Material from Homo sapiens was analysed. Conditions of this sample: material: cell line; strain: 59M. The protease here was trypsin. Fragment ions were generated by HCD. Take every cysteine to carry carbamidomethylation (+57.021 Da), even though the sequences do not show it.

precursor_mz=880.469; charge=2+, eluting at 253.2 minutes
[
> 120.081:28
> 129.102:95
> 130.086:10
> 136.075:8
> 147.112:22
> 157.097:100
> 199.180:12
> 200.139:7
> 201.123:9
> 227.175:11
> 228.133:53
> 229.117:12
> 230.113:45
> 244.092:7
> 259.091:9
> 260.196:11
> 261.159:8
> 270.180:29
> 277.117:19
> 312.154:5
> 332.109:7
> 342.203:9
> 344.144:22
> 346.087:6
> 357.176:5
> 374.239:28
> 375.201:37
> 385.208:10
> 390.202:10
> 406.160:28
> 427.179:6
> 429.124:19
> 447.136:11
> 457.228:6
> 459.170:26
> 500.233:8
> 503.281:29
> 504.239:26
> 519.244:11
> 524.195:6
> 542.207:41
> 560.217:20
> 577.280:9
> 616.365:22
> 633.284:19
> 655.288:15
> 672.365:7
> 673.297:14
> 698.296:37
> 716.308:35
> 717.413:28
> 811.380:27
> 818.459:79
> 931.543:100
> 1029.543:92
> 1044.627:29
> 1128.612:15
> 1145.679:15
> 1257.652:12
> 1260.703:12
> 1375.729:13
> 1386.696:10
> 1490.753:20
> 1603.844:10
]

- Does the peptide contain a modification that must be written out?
  Yes, it has carbamylation on the N-terminus.

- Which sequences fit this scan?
  [Carbamyl]-ILDDDTIITTLENLK (very high)

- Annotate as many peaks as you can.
  147.112: y1
260.196: y2
374.239: y3
503.281: y4
616.365: y5
717.413: y6
818.459: y7
931.543: y8
1044.627: y9
1145.679: y10
1260.703: y11
1375.729: y12
1490.753: y13
1603.844: y14
157.097: b1
270.180: b2
385.208: b3
500.233: b4
716.308: b6
1257.652: b11
1386.696: b12
130.086: y1-NH3
698.296: b6-H2O
811.380: b7-H2O
129.102: a1
199.180: int(II-CO)
200.139: int(NL-CO)
201.123: int(LD-CO)
227.175: int(II)
228.133: int(NL)
229.117: int(LD)
244.092: int(EN)
332.109: int(DDT)
344.144: int(LDD)
346.087: int(DDD)
357.176: int(LEN)
447.136: int(DDDT)
459.170: int(LDDD)

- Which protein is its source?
  Cytoplasmic dynein 1 heavy chain 1 (DYNC1H1, Q14204), residues 3760 to 3774.

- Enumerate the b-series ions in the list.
  b1, b2, b3, b4, b6, b11 and b12.